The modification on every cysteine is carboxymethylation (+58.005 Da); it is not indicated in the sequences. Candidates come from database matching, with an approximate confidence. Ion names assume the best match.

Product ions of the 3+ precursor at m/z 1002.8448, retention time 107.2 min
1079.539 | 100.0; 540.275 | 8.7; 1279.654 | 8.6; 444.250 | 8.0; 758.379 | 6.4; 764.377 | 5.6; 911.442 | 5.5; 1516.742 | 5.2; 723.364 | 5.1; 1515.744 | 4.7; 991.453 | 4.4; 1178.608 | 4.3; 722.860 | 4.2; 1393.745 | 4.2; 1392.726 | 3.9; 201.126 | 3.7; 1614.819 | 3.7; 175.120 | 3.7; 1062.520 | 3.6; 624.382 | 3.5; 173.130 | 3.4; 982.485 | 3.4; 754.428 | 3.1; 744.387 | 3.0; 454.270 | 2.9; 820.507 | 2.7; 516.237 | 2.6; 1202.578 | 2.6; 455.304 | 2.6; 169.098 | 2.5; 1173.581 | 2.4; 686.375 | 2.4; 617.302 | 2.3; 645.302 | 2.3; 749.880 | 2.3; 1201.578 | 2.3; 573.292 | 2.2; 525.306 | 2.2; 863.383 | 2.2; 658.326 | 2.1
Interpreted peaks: y1 175.120 | y5 617.302 | y6 764.377 | y7 911.442 | y8 982.485 | y9 1079.539 | y9(2+) 540.275 | y10 1178.608 | y11 1279.654 | y12 1392.726 | b2 201.126 | b5 516.237 | b8 863.383 | b9 991.453 | b11 1201.578 | b13(2+) 722.860 | b14 1515.744 | b14(2+) 758.379 | b15 1614.819 | y9-NH3 1062.520 | b6-H2O 645.302 | a2 173.130 | internal PA 169.098 | internal PIKD 454.270 | internal PIKDA 525.306 | internal PIKDAV 624.382 | b13(2+) iso1 723.364 | b11 iso1 1202.578 | b14 iso1 1516.742
Proposed peptide: SLAEDFAEQPIKDAVITVPAFFNQAER
Certainty: 99%
Not ruled out: none found
Chemical formula: C136H208N34O43; Calculated mass: 3005.5135 Da; Mass error: -0.3 ppm; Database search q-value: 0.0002

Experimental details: Taxon: Sus scrofa. The protease used was trypsin. Spectra from Orbitrap Fusion.